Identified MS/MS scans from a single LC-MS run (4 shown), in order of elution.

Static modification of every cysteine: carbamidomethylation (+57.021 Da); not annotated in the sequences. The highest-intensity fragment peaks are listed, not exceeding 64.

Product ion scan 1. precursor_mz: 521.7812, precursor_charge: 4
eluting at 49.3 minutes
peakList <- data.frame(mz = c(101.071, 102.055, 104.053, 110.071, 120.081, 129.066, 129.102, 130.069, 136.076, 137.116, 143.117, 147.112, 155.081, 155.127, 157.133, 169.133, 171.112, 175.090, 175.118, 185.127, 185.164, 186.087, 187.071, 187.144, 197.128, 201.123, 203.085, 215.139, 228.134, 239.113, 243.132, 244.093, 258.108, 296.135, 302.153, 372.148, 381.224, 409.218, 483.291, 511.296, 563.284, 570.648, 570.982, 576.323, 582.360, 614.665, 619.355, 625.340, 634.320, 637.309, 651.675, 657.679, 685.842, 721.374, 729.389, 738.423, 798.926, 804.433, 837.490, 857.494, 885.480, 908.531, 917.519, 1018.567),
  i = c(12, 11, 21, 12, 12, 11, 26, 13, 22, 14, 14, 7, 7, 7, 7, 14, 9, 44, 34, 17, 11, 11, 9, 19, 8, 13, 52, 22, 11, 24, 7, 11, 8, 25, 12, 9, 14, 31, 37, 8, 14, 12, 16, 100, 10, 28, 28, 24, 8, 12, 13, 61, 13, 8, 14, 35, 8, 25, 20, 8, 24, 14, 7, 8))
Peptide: IEDIRAEQEREGEKLIR, probable, 90%
Monoisotopic mass: 2083.1022 Da
Error: -3.1 ppm
Bonds covered: 5 of 16
Fragment ions:
immonium Q: 101.071
immonium E: 102.055
y1: 175.118
a2: 215.139
b2: 243.132
y14+++: 576.323
y15+++: 614.665
y16+++: 657.679
y12++: 729.389
y13-NH3++: 798.926

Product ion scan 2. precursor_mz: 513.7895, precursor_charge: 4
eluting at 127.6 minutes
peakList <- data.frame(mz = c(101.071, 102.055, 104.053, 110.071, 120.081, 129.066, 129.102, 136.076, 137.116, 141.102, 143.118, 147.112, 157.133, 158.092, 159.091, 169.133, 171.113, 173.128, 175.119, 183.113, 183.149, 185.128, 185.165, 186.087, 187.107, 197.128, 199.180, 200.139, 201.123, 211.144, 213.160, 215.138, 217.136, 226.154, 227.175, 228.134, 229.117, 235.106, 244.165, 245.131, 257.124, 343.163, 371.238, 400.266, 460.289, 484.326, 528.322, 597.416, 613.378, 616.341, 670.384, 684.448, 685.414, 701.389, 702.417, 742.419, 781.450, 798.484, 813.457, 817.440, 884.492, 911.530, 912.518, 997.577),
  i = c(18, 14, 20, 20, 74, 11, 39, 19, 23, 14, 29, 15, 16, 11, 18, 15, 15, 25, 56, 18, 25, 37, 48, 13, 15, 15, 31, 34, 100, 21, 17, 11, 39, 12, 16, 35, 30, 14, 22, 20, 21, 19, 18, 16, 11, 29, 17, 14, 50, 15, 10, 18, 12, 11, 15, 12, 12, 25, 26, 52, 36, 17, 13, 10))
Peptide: MIAGQVLDINLAAEPKVNR, probable, 90%
Monoisotopic mass: 2051.1197 Da
Error: +4.5 ppm
Bonds covered: 7 of 18
Fragment ions:
immonium Q: 101.071
immonium E: 102.055
immonium M: 104.053
y1-NH3: 158.092
y1: 175.119
a2: 217.136
b2: 245.131
y5: 613.378
y6: 742.419
y7: 813.457
y8: 884.492
y9: 997.577

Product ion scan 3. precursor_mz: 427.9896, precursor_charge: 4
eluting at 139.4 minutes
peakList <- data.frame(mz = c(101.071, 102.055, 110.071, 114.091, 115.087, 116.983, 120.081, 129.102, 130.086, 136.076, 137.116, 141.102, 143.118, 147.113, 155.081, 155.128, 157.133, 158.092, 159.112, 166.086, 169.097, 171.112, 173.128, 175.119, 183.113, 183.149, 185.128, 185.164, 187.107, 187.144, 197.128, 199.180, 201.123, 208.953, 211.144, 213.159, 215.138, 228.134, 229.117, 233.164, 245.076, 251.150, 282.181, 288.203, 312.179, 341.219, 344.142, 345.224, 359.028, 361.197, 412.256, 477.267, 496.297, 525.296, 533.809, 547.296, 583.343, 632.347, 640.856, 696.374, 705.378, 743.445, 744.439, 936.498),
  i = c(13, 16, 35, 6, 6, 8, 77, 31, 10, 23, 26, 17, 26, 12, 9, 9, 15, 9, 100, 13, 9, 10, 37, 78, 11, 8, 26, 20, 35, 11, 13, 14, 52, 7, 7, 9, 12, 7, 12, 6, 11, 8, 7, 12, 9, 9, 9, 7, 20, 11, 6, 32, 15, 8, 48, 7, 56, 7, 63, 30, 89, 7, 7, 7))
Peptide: LSVEDVLTRAEALHR, confident, 99%
Monoisotopic mass: 1707.9268 Da
Error: +1.5 ppm
Bonds covered: 10 of 14
Fragment ions:
immonium E: 102.055
immonium H: 110.071
internal-AL-CO: 157.133
y1-NH3: 158.092
internal-SV-CO: 159.112
internal-SV-H2O: 169.097
a2: 173.128
y1: 175.119
b2-H2O: 183.113
internal-AL: 185.128
internal-VL-CO: 185.164
internal-SV: 187.107
internal-LT-CO: 187.144
internal-LT-H2O: 197.128
b2: 201.123
internal-VL: 213.159
internal-LT: 215.138
internal-VE: 229.117
internal-ED: 245.076
internal-LH: 251.150
b3-H2O: 282.181
y2: 312.179
internal-VED: 344.142
y8++: 477.267
y4: 496.297
y9-NH3++: 525.296
y9++: 533.809
y10++: 583.343
y11-NH3++: 632.347
y11++: 640.856
y6: 696.374
y12++: 705.378
y8-NH3: 936.498

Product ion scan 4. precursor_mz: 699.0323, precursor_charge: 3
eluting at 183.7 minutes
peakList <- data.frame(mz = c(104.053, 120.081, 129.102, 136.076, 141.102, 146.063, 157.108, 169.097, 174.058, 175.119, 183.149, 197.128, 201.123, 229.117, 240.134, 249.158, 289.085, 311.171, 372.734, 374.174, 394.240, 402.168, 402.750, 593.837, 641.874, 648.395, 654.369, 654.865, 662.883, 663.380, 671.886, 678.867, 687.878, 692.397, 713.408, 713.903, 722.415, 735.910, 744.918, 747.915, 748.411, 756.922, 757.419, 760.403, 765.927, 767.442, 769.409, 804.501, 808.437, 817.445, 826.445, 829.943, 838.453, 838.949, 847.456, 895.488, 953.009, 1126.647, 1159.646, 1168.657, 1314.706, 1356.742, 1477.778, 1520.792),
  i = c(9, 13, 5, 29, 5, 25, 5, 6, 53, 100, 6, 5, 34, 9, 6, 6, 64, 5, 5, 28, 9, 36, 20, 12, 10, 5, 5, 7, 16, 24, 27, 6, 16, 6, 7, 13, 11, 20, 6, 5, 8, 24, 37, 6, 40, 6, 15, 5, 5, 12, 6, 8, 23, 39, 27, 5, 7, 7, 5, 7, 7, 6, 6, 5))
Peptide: [Acetyl]-MDLYSTPAAALDRFVARR, confident, 99%
Monoisotopic mass: 2094.0680 Da
Error: +3.4 ppm
Bonds covered: 9 of 17
Fragment ions:
immonium M: 104.053
immonium F: 120.081
immonium Y: 136.076
internal-PA-CO: 141.102
a1: 146.063
y1-H2O: 157.108
internal-PA: 169.097
b1: 174.058
y1: 175.119
internal-DL-CO: 201.123
internal-DL: 229.117
internal-PAA: 240.134
b2: 289.085
internal-PAAA: 311.171
a3: 374.174
y6-NH3++: 394.240
b3: 402.168
y6++: 402.750
y5: 648.395
y12-H2O++: 662.883
y12-NH3++: 663.380
y12++: 671.886
y13-H2O++: 713.408
y13-NH3++: 713.903
y13++: 722.415
y14-H2O++: 756.922
y14-NH3++: 757.419
y14++: 765.927
y6: 804.501
y15-H2O++: 838.453
y15-NH3++: 838.949
y15++: 847.456
y16-NH3++: 895.488
y17-NH3++: 953.009

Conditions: In terms of species, the sample is from Homo sapiens. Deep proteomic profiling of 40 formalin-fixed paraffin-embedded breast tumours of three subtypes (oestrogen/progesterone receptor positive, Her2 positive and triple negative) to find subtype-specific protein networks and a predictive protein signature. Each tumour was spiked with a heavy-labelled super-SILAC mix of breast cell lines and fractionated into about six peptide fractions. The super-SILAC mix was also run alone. Experimental condition: material: breast tumour tissue (FFPE) spiked with super-SILAC mix. Protein digestion was performed with trypsin. The spectra were recorded with HCD fragmentation.